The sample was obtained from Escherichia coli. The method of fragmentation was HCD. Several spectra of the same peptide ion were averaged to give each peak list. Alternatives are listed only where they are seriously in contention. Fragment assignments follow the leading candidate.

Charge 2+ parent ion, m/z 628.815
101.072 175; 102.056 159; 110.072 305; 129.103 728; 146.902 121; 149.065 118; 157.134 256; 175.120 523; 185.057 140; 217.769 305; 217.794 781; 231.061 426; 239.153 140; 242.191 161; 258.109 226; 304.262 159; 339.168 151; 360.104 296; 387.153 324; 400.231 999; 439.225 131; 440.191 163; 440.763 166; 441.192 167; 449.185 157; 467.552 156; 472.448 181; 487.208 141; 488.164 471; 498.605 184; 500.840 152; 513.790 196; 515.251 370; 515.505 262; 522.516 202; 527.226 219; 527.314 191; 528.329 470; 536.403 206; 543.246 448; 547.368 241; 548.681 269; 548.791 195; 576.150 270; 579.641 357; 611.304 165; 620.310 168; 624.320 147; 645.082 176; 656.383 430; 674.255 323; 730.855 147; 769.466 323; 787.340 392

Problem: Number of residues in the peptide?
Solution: It contains 10 residues.

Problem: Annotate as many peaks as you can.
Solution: 175.12 y1 +R, 400.23 y3 +PQ, 528.33 y4 +K, 656.38 y5 +Q, 769.47 y6 +I, 513.79 y8²⁺ +EQ, 231.06 b2 +DD, 360.10 b3 +E, 488.16 b4 +Q, 620.31 prec-NH3²⁺, 101.07 Imm-Q, 102.06 Imm-E

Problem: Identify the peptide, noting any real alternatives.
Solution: DDEQIQKPQR
Chance of being right: 99%
Alternatives: none